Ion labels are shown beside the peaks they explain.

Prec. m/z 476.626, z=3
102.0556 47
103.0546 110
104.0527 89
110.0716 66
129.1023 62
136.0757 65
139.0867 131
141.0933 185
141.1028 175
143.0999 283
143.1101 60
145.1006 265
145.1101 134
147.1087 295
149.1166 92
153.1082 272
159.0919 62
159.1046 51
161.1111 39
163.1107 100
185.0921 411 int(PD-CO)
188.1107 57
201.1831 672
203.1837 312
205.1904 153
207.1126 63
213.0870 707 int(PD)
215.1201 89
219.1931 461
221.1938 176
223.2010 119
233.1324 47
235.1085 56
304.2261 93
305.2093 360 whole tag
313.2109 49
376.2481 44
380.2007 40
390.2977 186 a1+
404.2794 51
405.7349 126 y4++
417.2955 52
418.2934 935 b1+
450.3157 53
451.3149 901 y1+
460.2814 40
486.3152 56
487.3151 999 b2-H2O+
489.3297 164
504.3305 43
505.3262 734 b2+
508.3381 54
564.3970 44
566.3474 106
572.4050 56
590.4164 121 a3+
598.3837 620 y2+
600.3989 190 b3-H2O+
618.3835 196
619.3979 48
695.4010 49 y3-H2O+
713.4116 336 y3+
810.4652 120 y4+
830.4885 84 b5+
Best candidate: [+304.2054]-LSLPDFK[+304.2054] (confidence 99%)
Modified residues: an iTRAQ 8-plex tag on the N-terminus and an iTRAQ 8-plex tag on K7
Chemical formula: C53[13C]14H110N14[15N]2O17
Calculated mass: 1426.8645 Da
Explained intensity: 53%
Bonds covered: 6 of 6
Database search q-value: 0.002
Protein: Apolipoprotein B-100 (APOB, P04114)
Position in protein: 3315-3321
Precursor neutral mass: 1426.856 Da
Stretches of unproven order: none

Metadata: The sample under study is from Homo sapiens. Sample details: material: uterosacral ligament connective tissue. Proteins were subjected to digestion with trypsin. Source instrument: Q Exactive.